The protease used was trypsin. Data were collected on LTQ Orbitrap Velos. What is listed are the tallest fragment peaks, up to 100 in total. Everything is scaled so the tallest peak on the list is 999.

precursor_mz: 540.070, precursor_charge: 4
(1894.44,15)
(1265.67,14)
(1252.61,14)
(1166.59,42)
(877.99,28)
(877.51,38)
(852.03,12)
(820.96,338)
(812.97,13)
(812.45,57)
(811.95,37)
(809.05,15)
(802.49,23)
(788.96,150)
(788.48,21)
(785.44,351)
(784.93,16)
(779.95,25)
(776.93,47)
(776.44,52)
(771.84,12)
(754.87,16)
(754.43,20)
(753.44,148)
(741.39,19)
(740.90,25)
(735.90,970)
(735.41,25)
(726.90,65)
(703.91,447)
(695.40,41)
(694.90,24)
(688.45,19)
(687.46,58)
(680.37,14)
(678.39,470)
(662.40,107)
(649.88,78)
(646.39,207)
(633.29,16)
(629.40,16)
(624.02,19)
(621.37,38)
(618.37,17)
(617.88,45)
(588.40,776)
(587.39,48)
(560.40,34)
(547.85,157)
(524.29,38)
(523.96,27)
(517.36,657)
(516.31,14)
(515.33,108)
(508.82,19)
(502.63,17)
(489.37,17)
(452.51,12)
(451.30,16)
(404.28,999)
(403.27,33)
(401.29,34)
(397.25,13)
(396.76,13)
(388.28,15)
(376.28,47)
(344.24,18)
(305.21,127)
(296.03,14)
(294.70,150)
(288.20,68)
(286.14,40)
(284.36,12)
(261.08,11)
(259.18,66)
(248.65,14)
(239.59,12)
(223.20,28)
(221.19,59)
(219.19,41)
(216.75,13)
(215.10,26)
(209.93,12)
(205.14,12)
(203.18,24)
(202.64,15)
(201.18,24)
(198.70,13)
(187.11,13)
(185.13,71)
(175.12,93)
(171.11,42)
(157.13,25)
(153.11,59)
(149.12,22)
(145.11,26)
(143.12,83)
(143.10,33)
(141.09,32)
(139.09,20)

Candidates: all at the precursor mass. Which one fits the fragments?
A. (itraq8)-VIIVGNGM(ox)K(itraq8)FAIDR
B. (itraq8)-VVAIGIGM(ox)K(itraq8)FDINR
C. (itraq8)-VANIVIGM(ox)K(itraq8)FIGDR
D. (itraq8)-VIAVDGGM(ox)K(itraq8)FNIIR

Selected: D, (itraq8)-VIAVDGGM(ox)K(itraq8)FNIIR.

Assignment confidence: 99%
Peak annotations: 143.12 is AV-CO internal, 157.13 is IA-CO internal, 171.11 is AV internal, 175.12 is y1, 185.13 is IA internal, 187.11 is VD-CO internal, 215.10 is VD internal, 286.14 is AVD internal, 288.20 is y2, 305.21 is cleaved tag, 376.28 is a1, 401.29 is y3, 404.28 is b1, 489.37 is a2, 515.33 is y4, 517.36 is b2, 523.96 is y11+++, 524.29 is y11+++ isotope, 547.85 is y6++, 560.40 is a3, 588.40 is b3, 617.88 is y8-CH4SO++, 621.37 is y7++, 646.39 is y9-CH4SO++, 649.88 is y8++, 662.40 is y5, 678.39 is y9++, 687.46 is b4, 703.91 is y10-CH4SO++, 726.90 is y10-H2O++, 735.90 is y10++, 753.44 is y11-CH4SO++, 776.44 is y11-H2O++, 776.93 is y11-NH3++, 785.44 is y11++, 788.96 is y12-CH4SO++, 802.49 is b5, 811.95 is y12-H2O++, 812.45 is y12-NH3++, 812.97 is b10-H2O++, 820.96 is y12++, 877.51 is y13++